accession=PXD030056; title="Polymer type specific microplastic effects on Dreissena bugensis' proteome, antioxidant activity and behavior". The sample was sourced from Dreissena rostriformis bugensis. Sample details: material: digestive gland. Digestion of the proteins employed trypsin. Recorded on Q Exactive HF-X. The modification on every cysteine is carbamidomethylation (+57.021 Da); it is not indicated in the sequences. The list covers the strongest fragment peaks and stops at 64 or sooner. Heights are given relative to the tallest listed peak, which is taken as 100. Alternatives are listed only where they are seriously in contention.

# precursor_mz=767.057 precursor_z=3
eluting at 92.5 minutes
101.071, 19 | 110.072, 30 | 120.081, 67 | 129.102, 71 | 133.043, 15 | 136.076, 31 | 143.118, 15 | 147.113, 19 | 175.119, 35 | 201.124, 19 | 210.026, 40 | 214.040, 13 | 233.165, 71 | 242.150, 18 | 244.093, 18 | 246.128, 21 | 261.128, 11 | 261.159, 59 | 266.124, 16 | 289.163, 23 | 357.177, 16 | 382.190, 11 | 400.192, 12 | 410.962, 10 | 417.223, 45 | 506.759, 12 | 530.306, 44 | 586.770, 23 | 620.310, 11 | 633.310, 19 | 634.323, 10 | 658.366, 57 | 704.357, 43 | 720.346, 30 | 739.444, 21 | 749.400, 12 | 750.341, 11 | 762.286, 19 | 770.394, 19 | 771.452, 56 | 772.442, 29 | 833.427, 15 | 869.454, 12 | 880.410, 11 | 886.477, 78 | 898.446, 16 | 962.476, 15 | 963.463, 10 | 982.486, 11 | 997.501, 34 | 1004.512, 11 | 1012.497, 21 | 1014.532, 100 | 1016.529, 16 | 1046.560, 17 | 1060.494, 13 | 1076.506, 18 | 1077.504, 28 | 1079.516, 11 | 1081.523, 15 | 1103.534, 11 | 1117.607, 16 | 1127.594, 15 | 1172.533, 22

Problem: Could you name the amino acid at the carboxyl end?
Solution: Arginine (R).

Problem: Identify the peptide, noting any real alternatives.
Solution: LFIMHQQNCIQDLQIQNR, probability 0.90

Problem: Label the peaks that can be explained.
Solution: 175.12 [y1] | 289.16 [y2] | 417.22 [y3] | 530.31 [y4] | 658.37 [y5] | 771.45 [y6] | 886.48 [y7] | 1014.53 [y8] | 963.46 [y15^2] | 261.16 [b2] | 770.39 [b6] | 898.45 [b7] | 1012.50 [b8] | 506.76 [b8^2] | 1172.53 [b9] | 586.77 [b9^2] | 400.19 [y3-NH3] | 869.45 [y7-NH3] | 997.50 [y8-NH3] | 233.17 [a2] | 242.15 [internal IQ] | 244.09 [internal QD] | 266.12 [internal HQ] | 357.18 [internal IQD] | 382.19 [internal IMH] | 101.07 [imm Q] | 110.07 [imm H] | 120.08 [imm F] | 133.04 [imm C(cam)]

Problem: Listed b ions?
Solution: b2, b6, b7, b8 and b9.

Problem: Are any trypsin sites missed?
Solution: None present.

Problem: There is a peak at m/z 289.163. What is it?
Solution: The ion at m/z 289.163 is y2, corresponding to the last 2 residues (NR), charge 1+.